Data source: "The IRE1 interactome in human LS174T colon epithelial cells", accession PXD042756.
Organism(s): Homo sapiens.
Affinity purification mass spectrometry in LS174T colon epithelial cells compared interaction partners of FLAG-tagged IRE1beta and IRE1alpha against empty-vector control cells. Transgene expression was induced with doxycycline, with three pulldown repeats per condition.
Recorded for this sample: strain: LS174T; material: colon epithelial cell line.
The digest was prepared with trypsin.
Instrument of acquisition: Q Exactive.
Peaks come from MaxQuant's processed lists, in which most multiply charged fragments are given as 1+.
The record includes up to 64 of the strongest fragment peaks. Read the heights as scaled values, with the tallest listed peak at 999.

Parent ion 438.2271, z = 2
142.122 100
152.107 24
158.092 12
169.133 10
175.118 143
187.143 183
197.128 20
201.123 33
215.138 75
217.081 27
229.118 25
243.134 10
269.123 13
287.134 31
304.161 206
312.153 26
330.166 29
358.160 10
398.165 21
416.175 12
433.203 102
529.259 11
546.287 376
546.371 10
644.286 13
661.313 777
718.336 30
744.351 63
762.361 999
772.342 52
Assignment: ITDLEER
ID confidence: 99%
PTMs: none
Calculated monoisotopic mass: 874.4396 Da
Precursor mass error: +0.0 ppm
Share of listed intensity explained: 92%
Backbone bonds with an ion: 6 of 6
Organism: Homo sapiens
Precursor neutral mass: 874.440 Da
Cleavage: one end was not made by the enzyme
Order not shown by the fragments: none
Annotation: 175.118 y1, 304.161 y2, 433.203 y3, 546.287 y4, 661.313 y5, 762.361 y6, 215.138 b2, 330.166 b3, 158.092 y1-NH3, 287.134 y2-NH3, 416.175 y3-NH3, 529.259 y4-NH3, 644.286 y5-NH3, 744.351 y6-H2O, 197.128 b2-H2O, 312.153 b3-H2O, 187.143 a2, 201.123 internal DL-CO, 217.081 internal TD, 229.118 internal DL, 243.134 internal LE, 358.160 internal DLE